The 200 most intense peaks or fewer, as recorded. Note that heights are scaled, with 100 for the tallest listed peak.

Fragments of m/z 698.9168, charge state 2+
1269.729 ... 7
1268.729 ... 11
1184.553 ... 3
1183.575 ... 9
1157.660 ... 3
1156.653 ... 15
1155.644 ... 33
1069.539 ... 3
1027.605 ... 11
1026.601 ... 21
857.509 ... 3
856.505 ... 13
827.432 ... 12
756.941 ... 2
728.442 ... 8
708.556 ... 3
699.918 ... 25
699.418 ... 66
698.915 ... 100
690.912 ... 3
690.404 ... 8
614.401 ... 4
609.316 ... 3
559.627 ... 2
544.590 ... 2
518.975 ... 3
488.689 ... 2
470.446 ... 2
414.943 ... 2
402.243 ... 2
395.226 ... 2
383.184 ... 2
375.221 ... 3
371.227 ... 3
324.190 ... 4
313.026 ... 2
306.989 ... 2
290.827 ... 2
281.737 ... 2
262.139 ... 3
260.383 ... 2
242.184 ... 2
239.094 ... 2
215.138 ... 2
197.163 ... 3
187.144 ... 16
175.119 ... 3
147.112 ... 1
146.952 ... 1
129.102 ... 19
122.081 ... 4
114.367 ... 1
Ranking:
1. KIEGLQNLVNLR (99%)
Mods: none
Theoretical neutral mass: 1395.8198 Da
Mass error: -0.5 ppm
Matched intensity: 74%
Observed mass: 1395.819 Da
Peaks accounted for: y1 at 175.12 | b2 at 242.18 | b3 at 371.23 | y3 at 402.24 | y5 at 614.40 | p-17^2+ at 690.40 | p-17^2+ iso1 at 690.91 | p^2+ at 698.92 | p^2+ iso1 at 699.42 | p^2+ iso2 at 699.92 | y6 at 728.44 | y7 at 856.51 | y7 iso1 at 857.51 | y9 at 1026.60 | y9 iso1 at 1027.61 | y10 at 1155.64 | y10 iso1 at 1156.65 | y10 iso2 at 1157.66 | y11 at 1268.73 | y11 iso1 at 1269.73

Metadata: Biological source: Homo sapiens. Fragmented by HCD.